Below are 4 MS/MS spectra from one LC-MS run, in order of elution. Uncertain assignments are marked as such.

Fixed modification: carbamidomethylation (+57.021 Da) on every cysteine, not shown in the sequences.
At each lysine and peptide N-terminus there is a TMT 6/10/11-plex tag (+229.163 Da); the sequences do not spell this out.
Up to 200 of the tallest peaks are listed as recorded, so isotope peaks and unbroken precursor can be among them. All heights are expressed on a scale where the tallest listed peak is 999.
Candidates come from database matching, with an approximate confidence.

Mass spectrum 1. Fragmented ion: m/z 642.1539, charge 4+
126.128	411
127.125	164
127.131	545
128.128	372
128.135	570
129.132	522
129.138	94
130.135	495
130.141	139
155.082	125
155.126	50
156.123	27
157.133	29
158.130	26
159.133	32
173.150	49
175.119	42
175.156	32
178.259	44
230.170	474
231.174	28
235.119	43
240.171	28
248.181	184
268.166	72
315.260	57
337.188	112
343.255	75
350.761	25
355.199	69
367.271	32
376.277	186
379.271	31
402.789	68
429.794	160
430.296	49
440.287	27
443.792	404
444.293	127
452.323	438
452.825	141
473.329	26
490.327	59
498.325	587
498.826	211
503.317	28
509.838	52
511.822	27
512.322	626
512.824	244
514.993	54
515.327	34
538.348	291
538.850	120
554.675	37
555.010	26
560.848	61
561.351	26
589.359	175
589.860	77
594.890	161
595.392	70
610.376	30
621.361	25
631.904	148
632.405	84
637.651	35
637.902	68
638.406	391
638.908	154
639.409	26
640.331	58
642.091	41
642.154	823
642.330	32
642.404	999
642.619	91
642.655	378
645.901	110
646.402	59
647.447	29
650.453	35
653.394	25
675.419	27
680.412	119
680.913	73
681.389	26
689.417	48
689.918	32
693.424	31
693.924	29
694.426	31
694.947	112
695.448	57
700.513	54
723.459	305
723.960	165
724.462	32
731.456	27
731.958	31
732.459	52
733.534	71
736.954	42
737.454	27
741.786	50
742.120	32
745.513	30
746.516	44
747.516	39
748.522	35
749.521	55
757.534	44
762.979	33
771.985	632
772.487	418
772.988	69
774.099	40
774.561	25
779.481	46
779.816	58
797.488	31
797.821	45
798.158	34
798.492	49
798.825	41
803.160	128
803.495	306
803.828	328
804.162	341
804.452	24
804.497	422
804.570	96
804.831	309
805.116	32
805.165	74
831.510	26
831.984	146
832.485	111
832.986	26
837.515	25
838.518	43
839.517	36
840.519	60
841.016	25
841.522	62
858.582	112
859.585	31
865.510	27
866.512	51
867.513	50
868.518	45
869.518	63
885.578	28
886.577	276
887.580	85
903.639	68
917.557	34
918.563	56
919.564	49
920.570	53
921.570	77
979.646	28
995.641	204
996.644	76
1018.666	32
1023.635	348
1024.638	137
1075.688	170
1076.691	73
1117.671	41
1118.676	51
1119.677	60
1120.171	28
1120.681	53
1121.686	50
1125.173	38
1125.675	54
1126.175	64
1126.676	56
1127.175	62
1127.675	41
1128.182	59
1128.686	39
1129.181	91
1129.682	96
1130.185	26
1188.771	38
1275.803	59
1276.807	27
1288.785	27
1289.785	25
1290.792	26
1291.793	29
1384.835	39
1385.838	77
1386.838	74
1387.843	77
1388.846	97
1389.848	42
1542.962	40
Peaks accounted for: 126.128: reporter | 127.125: reporter | 127.131: reporter | 128.128: reporter | 128.135: reporter | 129.132: reporter | 129.138: reporter | 130.135: reporter | 130.141: reporter | 155.082: PG internal | 230.170: whole tag | 231.174: whole tag 13C | 235.119: HP internal | 268.166: PGL internal | 315.260: a1 | 343.255: b1 | 350.761: b2++ | 355.199: PGLS internal | 367.271: y2++ | 376.277: y1 | 379.271: b3++ | 402.789: y3++ | 443.792: b4++ | 444.293: b4++ 13C | 452.323: y4++ | 452.825: y4++ 13C | 503.317: b5-H2O++ | 509.838: y5++ | 512.322: b5++ | 512.824: b5++ 13C | 514.993: y11+++ | 515.327: y11+++ 13C | 538.348: y6++ | 538.850: y6++ 13C | 560.848: b6++ | 561.351: b6++ 13C | 589.359: b7++ | 589.860: b7++ 13C | 594.890: y7++ | 595.392: y7++ 13C | 637.651: p-H2O++++ | 637.902: p-NH3++++ | 638.406: y8++ | 638.908: y8++ 13C | 639.409: y8++ 13C2 | 642.154: p++++ | 642.404: p++++ 13C | 642.655: p++++ 13C2 | 645.901: b8++ | 646.402: b8++ 13C | 680.412: b9-H2O++ | 680.913: b9-H2O++ 13C | 681.389: KGEH internal | 689.417: b9++ | 689.918: b9++ 13C | 694.947: y9++ | 695.448: y9++ 13C | 700.513: b2 | 723.459: y10++ | 723.960: y10++ 13C | 724.462: y10++ 13C2 | 733.534: y2 | 736.954: b10-H2O++ | 737.454: b10-H2O++ 13C | 741.786: y15+++ | 742.120: y15+++ 13C | 757.534: b3 | 762.979: y11-H2O++ | 771.985: y11++ | 772.487: y11++ 13C | 772.988: y11++ 13C2 | 804.570: y3 | 831.510: y12-H2O++ | 831.984: b12++ | 832.485: b12++ 13C | 832.986: b12++ 13C2 | 840.519: y12++ | 841.016: y12++ 13C | 858.582: a4 | 859.585: a4 13C | 886.577: b4 | 887.580: b4 13C | 903.639: y4 | 995.641: a5 | 996.644: a5 13C | 1018.666: y5 | 1023.635: b5 | 1024.638: b5 13C | 1075.688: y6 | 1076.691: y6 13C | 1188.771: y7 | 1275.803: y8 | 1276.807: y8 13C | 1290.792: b8 | 1291.793: b8 13C | 1542.962: y11
Proposed sequence: IKGEHPGLSIGDVAKK
Assignment confidence: likely, 70%
Competing matches: IKGEHPGLSLGDVAKK [long shot, 30%]
Leucine and isoleucine cannot be told apart here.

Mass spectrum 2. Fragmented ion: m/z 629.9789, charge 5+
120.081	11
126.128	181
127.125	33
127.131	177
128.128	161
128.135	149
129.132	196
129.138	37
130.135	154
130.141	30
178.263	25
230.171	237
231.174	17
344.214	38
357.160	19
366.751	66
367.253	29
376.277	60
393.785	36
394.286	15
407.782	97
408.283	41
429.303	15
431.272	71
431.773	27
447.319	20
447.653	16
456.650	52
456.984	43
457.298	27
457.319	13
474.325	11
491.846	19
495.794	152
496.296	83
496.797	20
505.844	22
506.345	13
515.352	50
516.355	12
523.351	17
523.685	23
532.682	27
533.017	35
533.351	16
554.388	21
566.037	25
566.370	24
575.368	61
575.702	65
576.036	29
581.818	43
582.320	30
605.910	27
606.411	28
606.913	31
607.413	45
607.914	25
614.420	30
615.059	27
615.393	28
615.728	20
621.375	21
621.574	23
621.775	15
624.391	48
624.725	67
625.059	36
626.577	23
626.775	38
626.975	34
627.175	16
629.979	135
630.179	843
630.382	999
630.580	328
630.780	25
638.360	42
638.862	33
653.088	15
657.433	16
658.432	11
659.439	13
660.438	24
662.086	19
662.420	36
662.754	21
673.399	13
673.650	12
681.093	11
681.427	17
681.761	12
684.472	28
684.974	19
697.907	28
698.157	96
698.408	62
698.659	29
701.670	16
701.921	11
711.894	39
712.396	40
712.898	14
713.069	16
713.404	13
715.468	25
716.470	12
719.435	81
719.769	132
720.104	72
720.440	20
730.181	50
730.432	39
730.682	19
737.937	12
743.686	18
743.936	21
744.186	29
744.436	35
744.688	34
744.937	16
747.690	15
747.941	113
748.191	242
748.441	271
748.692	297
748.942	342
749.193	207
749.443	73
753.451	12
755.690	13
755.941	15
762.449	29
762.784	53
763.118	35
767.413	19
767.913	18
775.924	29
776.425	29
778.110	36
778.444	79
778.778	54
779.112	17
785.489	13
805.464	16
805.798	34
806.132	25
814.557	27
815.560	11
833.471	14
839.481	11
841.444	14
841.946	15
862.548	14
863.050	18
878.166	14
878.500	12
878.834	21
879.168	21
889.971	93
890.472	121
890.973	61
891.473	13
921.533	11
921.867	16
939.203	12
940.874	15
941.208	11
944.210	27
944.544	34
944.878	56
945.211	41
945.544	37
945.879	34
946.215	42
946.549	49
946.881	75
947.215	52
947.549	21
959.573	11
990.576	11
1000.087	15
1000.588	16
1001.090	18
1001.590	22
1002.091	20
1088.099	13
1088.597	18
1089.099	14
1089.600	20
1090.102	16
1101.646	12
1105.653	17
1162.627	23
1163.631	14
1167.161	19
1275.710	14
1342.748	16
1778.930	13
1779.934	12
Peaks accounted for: 120.081: Imm-F | 126.128: reporter | 127.125: reporter | 127.131: reporter | 128.128: reporter | 128.135: reporter | 129.132: reporter | 129.138: reporter | 130.135: reporter | 130.141: reporter | 230.171: whole tag | 231.174: whole tag 13C | 344.214: b1 | 357.160: PMQ internal | 366.751: y4++ | 367.253: y4++ 13C | 376.277: y1 | 407.782: b3++ | 408.283: b3++ 13C | 429.303: a2 | 431.272: y5++ | 431.773: y5++ 13C | 456.650: b6+++ | 456.984: b6+++ 13C | 457.298: b2 | 457.319: b6+++ 13C2 | 495.794: y6++ | 496.296: y6++ 13C | 496.797: y6++ 13C2 | 505.844: b5++ | 506.345: b5++ 13C | 515.352: y2-NH3 | 516.355: y2-NH3 13C | 532.682: b8+++ | 533.017: b8+++ 13C | 533.351: b8+++ 13C2 | 554.388: KPV internal | 575.368: b9+++ | 575.702: b9+++ 13C | 576.036: b9+++ 13C2 | 581.818: y8++ | 582.320: y8++ 13C | 614.420: y3-NH3 | 624.391: b10+++ | 624.725: b10+++ 13C | 625.059: b10+++ 13C2 | 626.577: p-NH3^5 | 626.775: p-NH3^5 13C | 626.975: p-NH3^5 13C2 | 627.175: p-NH3^5 13C3 | 629.979: p^5 | 638.360: y9++ | 638.862: y9++ 13C | 662.086: b11+++ | 662.420: b11+++ 13C | 662.754: b11+++ 13C2 | 681.093: b12+++ | 681.427: b12+++ 13C | 681.761: b12+++ 13C2 | 684.472: b6++ | 684.974: b6++ 13C | 711.894: y10++ | 712.396: y10++ 13C | 712.898: y10++ 13C2 | 713.404: y10++ 13C3 | 715.468: y4-NH3 | 716.470: y4-NH3 13C | 719.435: b13+++ | 719.769: b13+++ 13C | 720.104: b13+++ 13C2 | 720.440: b13+++ 13C3 | 762.449: b14+++ | 762.784: b14+++ 13C | 763.118: b14+++ 13C2 | 767.413: y11-NH3++ | 767.913: y11-NH3++ 13C | 775.924: y11++ | 776.425: y11++ 13C | 778.110: y16+++ | 778.444: y16+++ 13C | 778.778: y16+++ 13C2 | 779.112: y16+++ 13C3 | 805.464: b15+++ | 805.798: b15+++ 13C | 806.132: b15+++ 13C2 | 814.557: b3 | 815.560: b3 13C | 841.444: y12++ | 841.946: y12++ 13C | 862.548: b9++ | 863.050: b9++ 13C | 889.971: y13++ | 890.472: y13++ 13C | 890.973: y13++ 13C2 | 891.473: y13++ 13C3 | 990.576: y6 | 1162.627: y8 | 1163.631: y8 13C | 1275.710: y9 | 1778.930: y13 | 1779.934: y13 13C
Proposed sequence: NLKPVKPMQFLGDEETVRK
Assignment confidence: near certain, 99%
Precursor mass error: +2.4 ppm

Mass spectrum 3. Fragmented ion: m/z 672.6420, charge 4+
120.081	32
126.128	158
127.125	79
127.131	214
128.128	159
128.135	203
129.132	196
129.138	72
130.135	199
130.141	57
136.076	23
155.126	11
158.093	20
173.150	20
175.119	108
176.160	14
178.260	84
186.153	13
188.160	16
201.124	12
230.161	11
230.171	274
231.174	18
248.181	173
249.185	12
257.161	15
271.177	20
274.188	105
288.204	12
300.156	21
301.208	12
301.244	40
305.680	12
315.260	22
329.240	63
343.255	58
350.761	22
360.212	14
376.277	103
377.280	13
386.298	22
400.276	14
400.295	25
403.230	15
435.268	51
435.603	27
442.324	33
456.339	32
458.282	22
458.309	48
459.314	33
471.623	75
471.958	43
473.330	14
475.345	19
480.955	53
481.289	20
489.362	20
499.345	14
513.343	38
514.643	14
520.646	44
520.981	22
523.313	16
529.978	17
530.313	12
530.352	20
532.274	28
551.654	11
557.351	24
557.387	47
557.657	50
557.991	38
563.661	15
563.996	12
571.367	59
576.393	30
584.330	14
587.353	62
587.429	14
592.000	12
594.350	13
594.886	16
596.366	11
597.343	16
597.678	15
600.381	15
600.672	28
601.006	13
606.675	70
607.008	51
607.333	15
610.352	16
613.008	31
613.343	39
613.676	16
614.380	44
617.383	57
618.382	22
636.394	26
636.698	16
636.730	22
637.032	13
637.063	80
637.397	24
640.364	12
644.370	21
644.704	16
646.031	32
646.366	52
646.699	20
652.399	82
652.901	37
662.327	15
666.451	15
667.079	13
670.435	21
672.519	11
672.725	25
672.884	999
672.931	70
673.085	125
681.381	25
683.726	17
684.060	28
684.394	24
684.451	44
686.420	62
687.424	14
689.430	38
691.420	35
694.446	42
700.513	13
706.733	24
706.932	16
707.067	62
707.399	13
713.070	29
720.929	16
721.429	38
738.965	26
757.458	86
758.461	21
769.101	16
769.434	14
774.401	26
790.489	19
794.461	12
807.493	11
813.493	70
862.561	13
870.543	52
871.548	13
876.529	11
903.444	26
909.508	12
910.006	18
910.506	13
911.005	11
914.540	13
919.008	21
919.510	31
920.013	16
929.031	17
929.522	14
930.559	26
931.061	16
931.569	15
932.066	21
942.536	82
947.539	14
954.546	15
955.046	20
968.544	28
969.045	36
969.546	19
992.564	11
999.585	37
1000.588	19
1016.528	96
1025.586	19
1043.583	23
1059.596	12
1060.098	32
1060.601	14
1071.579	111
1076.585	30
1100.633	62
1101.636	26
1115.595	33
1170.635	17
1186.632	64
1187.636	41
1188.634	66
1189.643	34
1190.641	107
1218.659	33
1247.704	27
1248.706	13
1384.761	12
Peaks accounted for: 120.081: Imm-F | 126.128: reporter | 127.125: reporter | 127.131: reporter | 128.128: reporter | 128.135: reporter | 129.132: reporter | 129.138: reporter | 130.135: reporter | 130.141: reporter | 158.093: y1-NH3 | 175.119: y1 | 230.171: whole tag | 231.174: whole tag 13C | 271.177: y2-NH3 | 288.204: y2 | 300.156: AVE internal | 315.260: a1 | 343.255: b1 | 435.268: b7+++ | 435.603: b7+++ 13C | 456.339: b2 | 458.309: y4 | 480.955: b8+++ | 481.289: b8+++ 13C | 529.978: b9+++ | 530.313: b9+++ 13C | 557.387: b3 | 563.661: b10+++ | 563.996: b10+++ 13C | 587.353: y5 | 594.886: b6++ | 606.675: b11+++ | 607.008: b11+++ 13C | 610.352: HKD internal | 644.370: b12+++ | 644.704: b12+++ 13C | 652.399: b7++ | 652.901: b7++ 13C | 666.451: a4 | 686.420: y6 | 687.424: y6 13C | 694.446: b4 | 720.929: b8++ | 757.458: y7 | 758.461: y7 13C | 794.461: b9++ | 813.493: b5-H2O | 870.543: y8 | 871.548: y8 13C | 909.508: b11++ | 910.006: b11++ 13C | 910.506: b11++ 13C2 | 911.005: b11++ 13C3 | 929.031: y14++ | 992.564: b13-H2O++ | 999.585: y9 | 1000.588: y9 13C | 1100.633: y10 | 1101.636: y10 13C | 1247.704: y11 | 1248.706: y11 13C | 1384.761: y12
Proposed sequence: LLTHHKDHFTELAVEAVLR
Assignment confidence: near certain, 99%
Precursor mass error: +2.4 ppm
Species: Cricetulus griseus

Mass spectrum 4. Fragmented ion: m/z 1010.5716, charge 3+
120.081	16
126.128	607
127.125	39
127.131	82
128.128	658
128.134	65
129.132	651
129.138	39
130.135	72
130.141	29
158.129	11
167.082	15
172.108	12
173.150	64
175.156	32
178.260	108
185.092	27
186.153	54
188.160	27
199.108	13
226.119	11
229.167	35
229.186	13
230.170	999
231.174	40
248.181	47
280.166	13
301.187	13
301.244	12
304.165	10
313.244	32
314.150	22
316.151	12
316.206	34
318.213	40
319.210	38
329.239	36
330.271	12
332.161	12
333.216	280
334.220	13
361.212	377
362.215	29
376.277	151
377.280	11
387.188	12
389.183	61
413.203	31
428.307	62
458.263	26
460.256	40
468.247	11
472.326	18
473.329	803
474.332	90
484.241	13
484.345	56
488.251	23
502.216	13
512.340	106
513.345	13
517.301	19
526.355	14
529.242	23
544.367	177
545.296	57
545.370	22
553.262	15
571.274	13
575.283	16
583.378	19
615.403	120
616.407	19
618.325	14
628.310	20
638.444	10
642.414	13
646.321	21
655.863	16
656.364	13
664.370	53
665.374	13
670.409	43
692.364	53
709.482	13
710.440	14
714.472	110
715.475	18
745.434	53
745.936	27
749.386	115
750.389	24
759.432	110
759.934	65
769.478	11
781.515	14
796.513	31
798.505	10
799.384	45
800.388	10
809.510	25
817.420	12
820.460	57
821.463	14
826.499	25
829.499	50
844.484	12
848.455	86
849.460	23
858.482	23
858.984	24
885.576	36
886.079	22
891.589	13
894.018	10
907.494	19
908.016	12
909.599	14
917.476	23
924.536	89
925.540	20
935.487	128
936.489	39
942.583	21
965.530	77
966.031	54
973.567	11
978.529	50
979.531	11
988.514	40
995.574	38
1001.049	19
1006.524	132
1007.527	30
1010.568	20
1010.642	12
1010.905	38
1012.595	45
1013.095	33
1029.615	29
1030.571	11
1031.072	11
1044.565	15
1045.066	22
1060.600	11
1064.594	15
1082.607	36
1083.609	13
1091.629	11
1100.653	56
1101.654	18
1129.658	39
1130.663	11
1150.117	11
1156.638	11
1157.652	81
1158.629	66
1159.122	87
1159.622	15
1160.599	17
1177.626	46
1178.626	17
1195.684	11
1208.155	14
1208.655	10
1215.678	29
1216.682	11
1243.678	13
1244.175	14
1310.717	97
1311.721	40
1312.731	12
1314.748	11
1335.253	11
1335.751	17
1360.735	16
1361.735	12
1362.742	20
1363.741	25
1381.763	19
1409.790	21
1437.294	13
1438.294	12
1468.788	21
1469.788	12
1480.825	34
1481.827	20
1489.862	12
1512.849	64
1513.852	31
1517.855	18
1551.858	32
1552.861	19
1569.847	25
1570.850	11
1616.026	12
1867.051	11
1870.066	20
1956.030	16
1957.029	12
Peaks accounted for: 120.081: Imm-F | 126.128: reporter | 127.125: reporter | 127.131: reporter | 128.128: reporter | 128.134: reporter | 129.132: reporter | 129.138: reporter | 130.135: reporter | 130.141: reporter | 167.082: PS-H2O internal | 185.092: PS internal | 199.108: PT internal | 226.119: APG internal | 230.170: whole tag | 231.174: whole tag 13C | 304.165: FGV internal | 314.150: PSF-H2O internal | 316.151: TVD internal | 332.161: PSF internal | 333.216: a1 | 334.220: a1 13C | 361.212: b1 | 362.215: b1 13C | 376.277: y1 | 377.280: y1 13C | 387.188: TVDA internal | 389.183: PSFG internal | 413.203: PTVD internal | 458.263: b2 | 473.329: y2 | 474.332: y2 13C | 484.241: PTVDA internal | 488.251: PSFGV internal | 512.340: PGK internal | 513.345: PGK internal 13C | 517.301: a3 | 526.355: y3-H2O | 544.367: y3 | 545.296: b3 | 545.370: y3 13C | 571.274: PTVDAS internal | 575.283: PSFGVS internal | 583.378: APGK internal | 615.403: y4 | 616.407: y4 13C | 664.370: a4 | 665.374: a4 13C | 692.364: b4 | 710.440: PGKPT internal | 714.472: y5 | 715.475: y5 13C | 749.386: b5 | 750.389: b5 13C | 759.432: b11++ | 759.934: b11++ 13C | 809.510: PGKPTV internal | 820.460: a6 | 821.463: a6 13C | 829.499: y6 | 848.455: b6 | 849.460: b6 13C | 858.482: b13++ | 858.984: b13++ 13C | 907.494: a7 | 908.016: b14++ | 917.476: b7-H2O | 935.487: b7 | 936.489: b7 13C | 942.583: y7 | 965.530: b15++ | 966.031: b15++ 13C | 978.529: a8 | 979.531: a8 13C | 988.514: b8-H2O | 1001.049: b16++ | 1006.524: b8 | 1007.527: b8 13C | 1010.568: p+++ | 1010.905: p+++ 13C | 1012.595: y16++ | 1013.095: y16++ 13C | 1029.615: y8 | 1044.565: b17++ | 1045.066: b17++ 13C | 1091.629: y18++ | 1100.653: y9 | 1101.654: y9 13C | 1150.117: b19-NH3++ | 1158.629: b19++ | 1159.122: b19++ 13C | 1159.622: b19++ 13C2 | 1160.599: b10 | 1208.155: b20++ | 1208.655: b20++ 13C | 1215.678: y10 | 1216.682: y10 13C | 1243.678: b21++ | 1244.175: b21++ 13C | 1314.748: y11 | 1335.253: y23++ | 1335.751: y23++ 13C | 1489.862: a11 | 1512.849: y13 | 1513.852: y13 13C | 1517.855: b11
Proposed sequence: MPSFGVSAPGKPTVDASLDVAAPK
Assignment confidence: near certain, 99%
Precursor mass error: +1.8 ppm
Species: Cricetulus griseus

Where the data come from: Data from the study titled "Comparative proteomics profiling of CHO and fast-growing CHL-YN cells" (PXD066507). Source species: Cricetulus griseus. The study compares the proteomes of antibody-producing Chinese hamster lung (CHL-YN) cells, antibody-producing CHO-K1 cells and Chinese hamster lung tissue. The aim is to find which features of the fast-growing CHL-YN host come from the tissue and which are unique to the cell line. Biological triplicates of each group were TMT10plex-labelled, pooled and fractionated into 24 fractions, so each run holds all groups. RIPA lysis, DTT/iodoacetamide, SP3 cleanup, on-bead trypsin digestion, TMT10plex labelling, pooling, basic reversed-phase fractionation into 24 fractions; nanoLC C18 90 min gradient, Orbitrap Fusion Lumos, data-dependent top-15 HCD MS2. The sample: tmt channels: CHO-K1-IgG cells, CHL-YN-IgG cells, lung tissue (triplicates); fraction: 24. The proteins underwent trypsin digestion. MS/MS on Orbitrap Fusion Lumos, fragmentation by HCD.